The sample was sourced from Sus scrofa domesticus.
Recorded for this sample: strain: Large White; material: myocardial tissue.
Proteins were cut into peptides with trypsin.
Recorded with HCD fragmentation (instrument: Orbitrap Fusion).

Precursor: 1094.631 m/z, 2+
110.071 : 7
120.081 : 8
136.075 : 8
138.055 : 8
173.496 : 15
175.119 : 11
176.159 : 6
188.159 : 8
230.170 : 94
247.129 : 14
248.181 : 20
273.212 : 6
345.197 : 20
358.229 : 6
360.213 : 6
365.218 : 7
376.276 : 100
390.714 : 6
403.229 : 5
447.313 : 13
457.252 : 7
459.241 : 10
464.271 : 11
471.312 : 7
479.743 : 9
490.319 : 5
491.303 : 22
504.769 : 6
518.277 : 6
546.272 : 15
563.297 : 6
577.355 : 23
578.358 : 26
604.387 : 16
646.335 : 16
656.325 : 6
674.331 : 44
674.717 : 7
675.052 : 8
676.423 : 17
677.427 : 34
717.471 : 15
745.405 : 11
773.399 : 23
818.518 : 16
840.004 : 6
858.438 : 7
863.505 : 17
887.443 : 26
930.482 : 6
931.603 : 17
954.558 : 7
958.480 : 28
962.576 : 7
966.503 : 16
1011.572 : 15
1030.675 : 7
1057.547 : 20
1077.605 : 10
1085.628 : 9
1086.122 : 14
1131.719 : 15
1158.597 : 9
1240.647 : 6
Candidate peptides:
- (+229.16)-DNSQVNAVTVLTLLDK(+229.16), 0.99
Molecular formula: C90[13C]8H168N22[15N]2O31; Calculated mass: 2187.2516 Da; Backbone bonds with an ion: 15 of 15; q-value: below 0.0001; Neutral mass: 2187.247 Da
Fragment annotation:
cleaved tag	230.170
b1	345.197
y1	376.276
b2	459.241
y2	491.303
a3	518.277
b3	546.272
y3	604.387
a4	646.335
b4-H2O	656.325
b4	674.331
y4	717.471
a5	745.405
b5	773.399
y5	818.518
b6	887.443
a7	930.482
y6	931.603
b7	958.480
y7	1030.675
b8	1057.547
precursor-H2O^2+	1085.628
precursor-NH3^2+	1086.122
y8	1131.719
b9	1158.597
b10-NH3	1240.647